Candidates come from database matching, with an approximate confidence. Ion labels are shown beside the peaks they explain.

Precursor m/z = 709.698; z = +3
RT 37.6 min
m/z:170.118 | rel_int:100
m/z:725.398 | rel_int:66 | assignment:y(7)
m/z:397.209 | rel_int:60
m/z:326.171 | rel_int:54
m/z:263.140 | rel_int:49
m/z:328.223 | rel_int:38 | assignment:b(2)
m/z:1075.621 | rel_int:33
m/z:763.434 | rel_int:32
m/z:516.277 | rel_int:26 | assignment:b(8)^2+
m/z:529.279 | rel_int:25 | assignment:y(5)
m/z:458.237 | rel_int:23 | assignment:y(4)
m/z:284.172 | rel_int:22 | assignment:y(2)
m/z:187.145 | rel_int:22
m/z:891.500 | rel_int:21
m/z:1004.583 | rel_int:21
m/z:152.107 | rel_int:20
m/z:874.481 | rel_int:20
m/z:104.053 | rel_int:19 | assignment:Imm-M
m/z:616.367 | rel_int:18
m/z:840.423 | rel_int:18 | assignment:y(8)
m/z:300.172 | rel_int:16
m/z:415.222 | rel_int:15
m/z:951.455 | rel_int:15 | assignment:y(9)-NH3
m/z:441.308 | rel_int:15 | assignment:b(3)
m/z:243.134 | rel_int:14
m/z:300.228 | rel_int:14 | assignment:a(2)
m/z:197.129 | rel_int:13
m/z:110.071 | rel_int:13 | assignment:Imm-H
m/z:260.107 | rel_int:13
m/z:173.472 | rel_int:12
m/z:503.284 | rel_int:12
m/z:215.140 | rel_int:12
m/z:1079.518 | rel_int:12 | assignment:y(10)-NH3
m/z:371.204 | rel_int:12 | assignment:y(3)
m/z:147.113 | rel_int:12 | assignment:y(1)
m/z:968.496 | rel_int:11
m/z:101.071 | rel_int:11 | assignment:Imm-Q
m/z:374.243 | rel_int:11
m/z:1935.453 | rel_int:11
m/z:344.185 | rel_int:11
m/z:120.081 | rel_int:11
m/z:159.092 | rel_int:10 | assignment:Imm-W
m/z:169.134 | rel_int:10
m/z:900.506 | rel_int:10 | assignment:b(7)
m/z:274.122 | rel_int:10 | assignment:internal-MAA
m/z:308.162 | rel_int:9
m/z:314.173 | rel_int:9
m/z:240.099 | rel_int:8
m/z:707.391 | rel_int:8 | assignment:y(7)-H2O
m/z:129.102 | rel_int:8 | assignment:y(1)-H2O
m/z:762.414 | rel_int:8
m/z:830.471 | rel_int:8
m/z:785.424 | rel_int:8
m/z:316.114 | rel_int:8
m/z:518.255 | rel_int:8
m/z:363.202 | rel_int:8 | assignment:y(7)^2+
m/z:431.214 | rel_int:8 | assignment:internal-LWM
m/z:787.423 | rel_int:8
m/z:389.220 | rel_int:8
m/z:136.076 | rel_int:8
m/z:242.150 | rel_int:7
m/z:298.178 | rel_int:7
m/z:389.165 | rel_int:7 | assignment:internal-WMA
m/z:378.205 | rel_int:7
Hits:
1. LK(hib)LWMAAMQQDPVASSHK (0.90)
Chemical formula: C94H151N25O27S2
Calculated mass: 2126.0653 Da
Explained intensity: 36%
Bonds covered: 11 of 17
Source protein: Glutathione S-transferase omega-1 (Gsto1, O09131)
Protein positions: 198-215
Taxon: Mus musculus
Neutral mass: 2126.072 Da
Order taken from the database: L1-K2, W4-A7, P12-V13

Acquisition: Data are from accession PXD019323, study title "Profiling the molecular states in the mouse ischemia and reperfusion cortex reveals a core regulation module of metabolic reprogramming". Material from Mus musculus was analysed. Digested with trypsin. MS instrument: Q Exactive Plus | fragmentation: HCD.